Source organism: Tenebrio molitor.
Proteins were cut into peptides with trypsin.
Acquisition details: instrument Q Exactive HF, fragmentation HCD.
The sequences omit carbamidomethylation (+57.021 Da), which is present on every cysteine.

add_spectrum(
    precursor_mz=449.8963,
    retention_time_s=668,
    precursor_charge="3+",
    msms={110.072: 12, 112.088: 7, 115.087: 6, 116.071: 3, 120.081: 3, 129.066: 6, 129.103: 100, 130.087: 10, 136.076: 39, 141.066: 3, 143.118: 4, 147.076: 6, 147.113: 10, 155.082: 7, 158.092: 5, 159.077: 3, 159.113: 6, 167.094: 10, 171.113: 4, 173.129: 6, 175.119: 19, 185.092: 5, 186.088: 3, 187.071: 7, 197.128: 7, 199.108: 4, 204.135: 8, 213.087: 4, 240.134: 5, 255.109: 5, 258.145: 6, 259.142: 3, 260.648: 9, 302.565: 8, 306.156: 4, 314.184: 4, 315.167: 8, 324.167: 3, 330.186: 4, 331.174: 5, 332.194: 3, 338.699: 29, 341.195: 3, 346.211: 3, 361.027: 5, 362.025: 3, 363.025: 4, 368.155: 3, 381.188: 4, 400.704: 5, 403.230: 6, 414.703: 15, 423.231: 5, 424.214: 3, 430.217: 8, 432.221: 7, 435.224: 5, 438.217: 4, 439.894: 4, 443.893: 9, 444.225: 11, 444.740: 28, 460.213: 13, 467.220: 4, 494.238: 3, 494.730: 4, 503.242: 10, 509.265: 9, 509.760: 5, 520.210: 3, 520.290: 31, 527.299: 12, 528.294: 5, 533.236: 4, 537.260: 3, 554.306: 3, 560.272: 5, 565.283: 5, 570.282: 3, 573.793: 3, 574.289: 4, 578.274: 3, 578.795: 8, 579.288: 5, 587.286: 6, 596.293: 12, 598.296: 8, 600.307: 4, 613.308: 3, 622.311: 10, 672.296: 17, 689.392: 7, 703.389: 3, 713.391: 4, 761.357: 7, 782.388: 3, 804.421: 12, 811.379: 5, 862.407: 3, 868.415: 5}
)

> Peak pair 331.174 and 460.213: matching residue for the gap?
The gap amounts to 129.039; the matching residue is glutamate (E) at residue mass 129.043.

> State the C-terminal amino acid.
It is arginine (R).

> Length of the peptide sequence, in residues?
Number of residues: 11.

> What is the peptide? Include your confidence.
SSREPDRPFTR (0.99)

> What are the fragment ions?
m/z 112.088: imm R-NH3
m/z 120.081: imm F
m/z 147.076: a2
m/z 158.092: y1-NH3
m/z 175.119: y1
m/z 259.142: y2-NH3
m/z 260.648: y4++
m/z 330.186: y5-NH3++
m/z 331.174: b3
m/z 338.699: y5++
m/z 414.703: b7++
m/z 423.231: y3
m/z 432.221: a4
m/z 443.893: precursor-H2O+++
m/z 444.225: precursor-NH3+++
m/z 444.740: y7++
m/z 460.213: b4
m/z 509.265: y8++
m/z 520.290: y4
m/z 578.795: y9-NH3++
m/z 587.286: b10++
m/z 613.308: int PDRPF
m/z 622.311: y10-NH3++
m/z 672.296: b6
m/z 811.379: b7-NH3

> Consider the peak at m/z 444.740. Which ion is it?
mz=444.740; ion=y7++; description=the last 7 residues (PDRPFTR), charge 2+

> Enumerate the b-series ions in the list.
b3, b4, b6, b7 and b10.